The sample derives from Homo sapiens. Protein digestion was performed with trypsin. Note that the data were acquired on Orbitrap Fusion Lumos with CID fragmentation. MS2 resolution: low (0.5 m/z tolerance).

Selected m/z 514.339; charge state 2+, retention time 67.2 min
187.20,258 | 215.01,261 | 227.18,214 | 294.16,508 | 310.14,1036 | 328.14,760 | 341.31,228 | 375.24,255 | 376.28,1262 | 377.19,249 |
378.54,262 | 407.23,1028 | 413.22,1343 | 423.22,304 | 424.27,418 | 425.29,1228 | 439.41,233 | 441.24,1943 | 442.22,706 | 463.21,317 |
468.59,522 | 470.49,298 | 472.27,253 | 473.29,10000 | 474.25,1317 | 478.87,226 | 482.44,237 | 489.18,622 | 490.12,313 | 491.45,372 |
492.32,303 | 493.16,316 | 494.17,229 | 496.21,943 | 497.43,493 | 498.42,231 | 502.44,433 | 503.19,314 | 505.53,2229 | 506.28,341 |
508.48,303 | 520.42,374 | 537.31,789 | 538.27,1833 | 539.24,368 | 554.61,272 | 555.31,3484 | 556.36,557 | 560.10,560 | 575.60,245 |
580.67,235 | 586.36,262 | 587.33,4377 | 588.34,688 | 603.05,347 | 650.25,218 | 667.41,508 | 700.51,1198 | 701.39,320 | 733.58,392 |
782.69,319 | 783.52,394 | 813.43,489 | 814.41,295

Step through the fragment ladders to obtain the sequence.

The precursor m/z of 514.339 at charge 2+ translates to a neutral mass of 1026.663 Da.

From a start of water plus a proton (19.018), the y ions read from the C-terminal end:
y1 376.28: +357.26 = K(+229.16)
y2 473.29: +97.01 = P
y3 587.33: +114.04 = N
y4 700.51: +113.18 = L/I
y5 813.43: +112.92 = L/I
MH+ - last y ion: 214.24 = a gap that may be D + V, or L/I + T (this step gives no order)

Series: b; read from: N-terminus; start: a proton (1.007):
b2 215.01: +214.00 = a gap that may be D + V, or L/I + T (this step gives no order)
b3 328.14: +113.13 = L/I
b4 441.24: +113.10 = L/I
b5 555.31: +114.07 = N
Spacing between the final b ion and MH+ minus water: 454.35 = a gap that may be K(+229.16) + P (this step gives no order)

Sequence with mass gaps: <gap 214.00>LLNPK(+229.16). L stands for leucine or isoleucine, which have the same mass.

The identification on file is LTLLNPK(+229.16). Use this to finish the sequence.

Gap 214.00 -> LT (214.132)
Calculated mass 1026.664 Da; observed 1026.663 Da.

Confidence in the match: 98%
Annotation: 187.20 a2 | 215.01 b2 | 310.14 b3-H2O | 328.14 b3 | 376.28 y1 | 377.19 y1 13C | 407.23 y5²⁺ | 423.22 b4-H2O | 441.24 b4 | 442.22 b4 13C | 473.29 y2 | 474.25 y2 13C | 505.53 p-H2O²⁺ | 537.31 b5-H2O | 538.27 b5-NH3 | 539.24 b5-NH3 13C | 555.31 b5 | 556.36 b5 13C | 587.33 y3 | 588.34 y3 13C | 700.51 y4 | 701.39 y4 13C | 813.43 y5 | 814.41 y5 13C